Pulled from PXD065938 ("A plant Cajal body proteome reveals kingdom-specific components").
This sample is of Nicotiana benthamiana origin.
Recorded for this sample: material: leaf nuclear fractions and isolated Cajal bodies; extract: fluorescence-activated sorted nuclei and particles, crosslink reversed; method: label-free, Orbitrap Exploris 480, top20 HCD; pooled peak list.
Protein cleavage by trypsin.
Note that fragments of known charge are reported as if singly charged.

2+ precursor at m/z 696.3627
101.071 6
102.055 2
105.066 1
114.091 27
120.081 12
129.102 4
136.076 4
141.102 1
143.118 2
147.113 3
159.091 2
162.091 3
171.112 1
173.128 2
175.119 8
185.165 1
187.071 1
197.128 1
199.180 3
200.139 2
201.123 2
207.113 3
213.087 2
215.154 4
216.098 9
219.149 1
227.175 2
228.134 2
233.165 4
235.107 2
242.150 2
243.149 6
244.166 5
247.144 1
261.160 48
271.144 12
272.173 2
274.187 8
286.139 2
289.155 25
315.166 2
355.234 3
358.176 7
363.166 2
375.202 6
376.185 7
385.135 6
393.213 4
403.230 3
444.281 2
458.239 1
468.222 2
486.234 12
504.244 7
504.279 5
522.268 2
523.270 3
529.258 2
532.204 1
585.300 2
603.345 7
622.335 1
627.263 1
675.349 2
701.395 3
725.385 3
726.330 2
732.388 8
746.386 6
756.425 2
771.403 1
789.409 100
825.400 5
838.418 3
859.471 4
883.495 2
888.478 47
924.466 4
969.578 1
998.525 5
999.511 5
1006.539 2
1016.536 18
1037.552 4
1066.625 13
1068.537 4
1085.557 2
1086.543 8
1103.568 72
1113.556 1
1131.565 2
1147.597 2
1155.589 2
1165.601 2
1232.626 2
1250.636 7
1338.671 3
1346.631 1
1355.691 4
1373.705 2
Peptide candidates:
* (ac)-VFSQVGEVTEVR (confidence 75%)
* anything else (confidence 25%)
Measured neutral mass: 1390.711 Da
Annotated peaks:
101.071 → immonium Q
102.055 → immonium E
114.091 → a1
120.081 → immonium F
173.128 → int VT-28
175.119 → y1
187.071 → int GE
200.139 → int QV-28
201.123 → int VT
207.113 → int FS-28
216.098 → int SQ
228.134 → int QV
235.107 → int FS
261.160 → a2
271.144 → b2-18
274.187 → y2
286.139 → int VGE
289.155 → b2
315.166 → int SQV
358.176 → b3-18
363.166 → int FSQ
376.185 → b3
403.230 → y3
486.234 → b4-18
504.244 → b4
504.279 → y4
585.300 → b5-18
603.345 → y5
732.388 → y6
771.403 → y7-18
789.409 → y7
888.478 → y8
998.525 → y9-18
999.511 → y9-17
1016.536 → y9
1085.557 → y10-18
1086.543 → y10-17
1103.568 → y10
1232.626 → y11-18
1250.636 → y11